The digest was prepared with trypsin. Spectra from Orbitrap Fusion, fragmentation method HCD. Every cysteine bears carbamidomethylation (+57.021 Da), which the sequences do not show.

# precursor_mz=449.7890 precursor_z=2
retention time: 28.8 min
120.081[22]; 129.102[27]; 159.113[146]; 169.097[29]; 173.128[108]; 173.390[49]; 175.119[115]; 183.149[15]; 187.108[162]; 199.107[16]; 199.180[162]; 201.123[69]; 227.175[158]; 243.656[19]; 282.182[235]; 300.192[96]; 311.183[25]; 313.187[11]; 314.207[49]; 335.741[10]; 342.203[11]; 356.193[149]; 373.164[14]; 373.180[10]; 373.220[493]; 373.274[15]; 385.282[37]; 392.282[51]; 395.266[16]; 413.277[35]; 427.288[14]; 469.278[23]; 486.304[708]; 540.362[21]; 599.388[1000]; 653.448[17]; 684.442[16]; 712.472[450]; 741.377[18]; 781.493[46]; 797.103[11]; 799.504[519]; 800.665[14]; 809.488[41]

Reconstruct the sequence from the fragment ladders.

The precursor at m/z 449.7890, charge 2+, has a neutral mass of 897.563 Da.

From the C-terminus, the y series, with water plus one proton (19.018) as its origin:
y1 175.119: +156.101 = R
y3 373.220: +198.101 = tentatively P + T, order unknown
y4 486.304: +113.084 = L/I
y5 599.388: +113.084 = L/I
y6 712.472: +113.084 = L/I
y7 799.504: +87.032 = S
The gap from the last y ion to the whole peptide (MH+) is 99.07, which corresponds to V

b series (read from the N-terminus; start 1.007, a proton):
b2 187.108: +186.101 = tentatively S + V, order unknown
b3 300.192: +113.084 = L/I
b4 413.277: +113.085 = L/I

Partial sequence: VSLLL[198.101]R. L stands for leucine or isoleucine, which have the same mass.

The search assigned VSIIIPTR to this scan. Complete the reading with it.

198.101 Da is PT, whose residues add up to 198.100.
The peptide's calculated mass is 897.565 Da.

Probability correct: 0.99
Assigned peaks:
159.113	a2
169.097	b2-H2O
173.128	int(SI-CO)
175.119	y1
187.108	b2
199.107	int(PT)
199.180	int(II-CO)
201.123	int(SI)
227.175	int(II)
243.656	y4++
282.182	b3-H2O
300.192	b3
314.207	int(SII)
356.193	y3-NH3
373.220	y3
385.282	a4
395.266	b4-H2O
413.277	b4
469.278	y4-NH3
486.304	y4
599.388	y5
712.472	y6
781.493	y7-H2O
799.504	y7